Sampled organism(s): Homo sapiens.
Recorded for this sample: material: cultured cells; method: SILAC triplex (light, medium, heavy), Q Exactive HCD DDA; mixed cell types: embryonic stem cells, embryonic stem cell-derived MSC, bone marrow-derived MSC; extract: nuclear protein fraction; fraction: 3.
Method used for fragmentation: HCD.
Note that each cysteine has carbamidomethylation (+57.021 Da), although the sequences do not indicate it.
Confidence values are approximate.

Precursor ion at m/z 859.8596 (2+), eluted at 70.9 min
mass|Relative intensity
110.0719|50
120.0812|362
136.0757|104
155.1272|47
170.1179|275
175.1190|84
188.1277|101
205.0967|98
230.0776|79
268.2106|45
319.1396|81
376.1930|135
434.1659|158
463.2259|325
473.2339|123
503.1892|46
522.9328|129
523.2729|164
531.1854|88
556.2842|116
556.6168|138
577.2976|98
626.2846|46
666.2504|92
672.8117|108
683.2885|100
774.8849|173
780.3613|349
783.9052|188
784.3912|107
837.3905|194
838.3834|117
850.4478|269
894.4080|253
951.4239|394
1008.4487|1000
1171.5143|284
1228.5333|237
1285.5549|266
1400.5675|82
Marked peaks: y1 +R at 175.1190, y4 +GGS at 376.1930, y5 +S at 463.2259, y6 +Y at 626.2846, y8 +PG at 780.3613, y9 +G at 837.3905, y10 +G at 894.4080, y11 +G at 951.4239, y12 +G at 1008.4487, y13 +Y at 1171.5143, y14 +G at 1228.5333, y15 +G at 1285.5549, b2 +FG at 205.0967, b3 +N at 319.1396, b4 +D at 434.1659, b6-NH3 at 531.1854, ND internal at 230.0776, immonium F at 120.0812, immonium Y at 136.0757
First choice: FGNDGGYGGGGPGYSGGSR
How sure: near certain
Not ruled out: none in contention
PTMs: none | Chemical formula: C72H99N23O27 | Theoretical neutral mass: 1717.7081 Da | Mass error: -2.0 ppm | Bonds covered: 14 of 18 | From protein: Heterogeneous nuclear ribonucleoprotein A1 (HNRNPA1, P09651) | Protein's organism: Homo sapiens | Precursor neutral mass: 1717.705 Da | Residues the ladder does not order: F1-G2, P12-G13, G16-S18